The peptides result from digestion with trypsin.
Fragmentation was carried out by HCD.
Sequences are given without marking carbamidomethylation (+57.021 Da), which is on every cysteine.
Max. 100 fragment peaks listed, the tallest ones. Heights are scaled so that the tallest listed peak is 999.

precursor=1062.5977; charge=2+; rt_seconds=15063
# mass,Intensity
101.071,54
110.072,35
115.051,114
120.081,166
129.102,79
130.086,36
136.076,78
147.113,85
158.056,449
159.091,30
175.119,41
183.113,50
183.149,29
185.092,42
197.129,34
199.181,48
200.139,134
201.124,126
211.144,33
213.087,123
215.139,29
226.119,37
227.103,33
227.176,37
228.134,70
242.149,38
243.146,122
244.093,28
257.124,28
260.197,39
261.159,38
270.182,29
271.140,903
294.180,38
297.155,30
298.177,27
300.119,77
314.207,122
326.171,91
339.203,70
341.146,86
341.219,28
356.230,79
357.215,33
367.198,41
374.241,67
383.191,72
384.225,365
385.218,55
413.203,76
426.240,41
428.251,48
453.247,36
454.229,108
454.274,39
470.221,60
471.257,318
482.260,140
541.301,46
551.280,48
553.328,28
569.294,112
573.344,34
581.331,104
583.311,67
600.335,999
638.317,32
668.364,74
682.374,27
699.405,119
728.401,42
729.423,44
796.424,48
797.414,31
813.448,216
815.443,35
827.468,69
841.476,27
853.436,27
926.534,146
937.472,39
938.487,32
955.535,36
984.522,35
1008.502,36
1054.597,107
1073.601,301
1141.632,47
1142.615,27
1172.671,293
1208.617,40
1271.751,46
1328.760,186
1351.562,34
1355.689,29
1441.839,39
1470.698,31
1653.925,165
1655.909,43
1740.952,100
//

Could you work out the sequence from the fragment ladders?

Precursor at m/z 1062.5977 and 2+, hence neutral mass 2123.181 Da.

y ladder (C-terminus first), start = water + proton (19.018):
y1 147.113: +128.095 = K
y2 260.197: +113.084 = L/I
y3 374.241: +114.044 = N
y5 600.335: +226.094 = a gap that may be E + P (this step gives no order)
y6 699.405: +99.070 = V
y7 813.448: +114.043 = N
y8 926.534: +113.086 = L/I
y9 1073.601: +147.067 = F
y10 1172.671: +99.070 = V
y11 1271.751: +99.080 = V
y12 1328.760: +57.009 = G
y13 1441.839: +113.079 = L/I
y15 1653.925: +212.086 = a gap that may be D + P (this step gives no order)
y16 1740.952: +87.027 = S
Gap from the last y ion to MH+: 383.24 = a gap that this step does not resolve

b ladder, read from the N-terminal end, beginning with a proton (1.007):
b1 158.056: +157.049 = N with the terminal +43.01
b2 271.140: +113.084 = L/I
b3 384.225: +113.085 = L/I
b4 471.257: +87.032 = S
b(n) 796.424: +325.167 = a gap that this step does not resolve
b(n) 853.436: +57.012 = G

Together the steps give [+43.0058]-NLLS{212.086}LGVVFLNV{226.094}NLK, with each open stretch written as its mass. Mass does not tell L from I, so L stands for either.

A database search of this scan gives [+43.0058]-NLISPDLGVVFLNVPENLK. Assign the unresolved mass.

PD weighs 212.080, for the gap of 212.086.
PE weighs 226.095, for the gap of 226.094.
Whole peptide: calculated 2123.163 Da, measured 2123.181.

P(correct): 0.90
Peak annotations: {"147.113": "y1 +K", "260.197": "y2 +L", "374.241": "y3 +N", "600.335": "y5 +PE", "699.405": "y6 +V", "813.448": "y7 +N", "926.534": "y8 +L", "1073.601": "y9 +F", "1172.671": "y10 +V", "1271.751": "y11 +V", "1328.760": "y12 +G", "1441.839": "y13 +L", "1653.925": "y15 +PD", "827.468": "y15^2+", "1740.952": "y16 +S", "158.056": "b1 +[+43.0058]-N", "271.140": "b2 +L", "384.225": "b3 +I", "471.257": "b4 +S", "796.424": "b7 +PDL", "853.436": "b8 +G", "129.102": "y1-18", "130.086": "y1-17", "357.215": "y3-17", "583.311": "y5-17", "682.374": "y6-17", "367.198": "b3-17", "453.247": "b4-18", "454.229": "b4-17", "551.280": "b5-17", "243.146": "a2", "356.230": "a3", "183.113": "int. IS-18", "185.092": "int. SP", "197.129": "int. VP", "199.181": "int. LI-28", "200.139": "int. LN-28", "201.124": "int. IS", "213.087": "int. PD", "227.103": "int. PE", "227.176": "int. LI", "228.134": "int. LN", "244.093": "int. EN", "261.159": "int. FL", "270.182": "int. LGV", "298.177": "int. ISP", "300.119": "int. SPD", "314.207": "int. LIS", "326.171": "int. PDL", "341.146": "int. PEN", "383.191": "int. PDLG", "413.203": "int. ISPD", "482.260": "int. PDLGV", "581.331": "int. PDLGVV", "120.081": "F immonium"}